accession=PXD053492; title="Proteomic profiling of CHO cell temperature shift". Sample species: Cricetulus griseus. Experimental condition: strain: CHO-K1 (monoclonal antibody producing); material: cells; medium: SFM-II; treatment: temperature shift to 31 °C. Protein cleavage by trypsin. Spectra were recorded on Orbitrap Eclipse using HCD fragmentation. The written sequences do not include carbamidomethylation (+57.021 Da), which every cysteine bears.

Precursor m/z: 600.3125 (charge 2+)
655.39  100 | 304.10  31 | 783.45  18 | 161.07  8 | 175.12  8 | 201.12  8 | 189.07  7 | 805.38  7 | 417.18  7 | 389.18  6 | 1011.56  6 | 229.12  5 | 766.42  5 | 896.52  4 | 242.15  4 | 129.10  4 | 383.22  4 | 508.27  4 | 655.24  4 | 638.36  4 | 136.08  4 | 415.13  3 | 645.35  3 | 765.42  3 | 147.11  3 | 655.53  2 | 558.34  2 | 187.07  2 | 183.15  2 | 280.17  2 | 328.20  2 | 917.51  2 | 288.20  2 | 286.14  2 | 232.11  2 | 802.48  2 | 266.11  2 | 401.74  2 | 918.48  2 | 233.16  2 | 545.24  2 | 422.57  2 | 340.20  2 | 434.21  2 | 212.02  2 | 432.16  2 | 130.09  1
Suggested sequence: GMDLQPGNVLR
Probability correct: 99%
PTMs: none
Calculated mass: 1198.6128 Da
Explained intensity: 76%
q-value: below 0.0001
Precursor neutral mass: 1198.610 Da
Order taken from the database: G1-M2, G7-V9
Fragment assignments:
| m/z | ion |
|---|---|
| 161.07 | a2+ |
| 175.12 | y1+ |
| 189.07 | b2+ |
| 201.12 | internal-DL-CO |
| 229.12 | internal-DL |
| 242.15 | internal-LQ |
| 288.20 | y2+ |
| 304.10 | b3+ |
| 328.20 | y6++ |
| 389.18 | a4+ |
| 417.18 | b4+ |
| 545.24 | b5+ |
| 558.34 | y5+ |
| 638.36 | y6-NH3+ |
| 655.39 | y6+ |
| 766.42 | y7-NH3+ |
| 783.45 | y7+ |
| 896.52 | y8+ |
| 1011.56 | y9+ |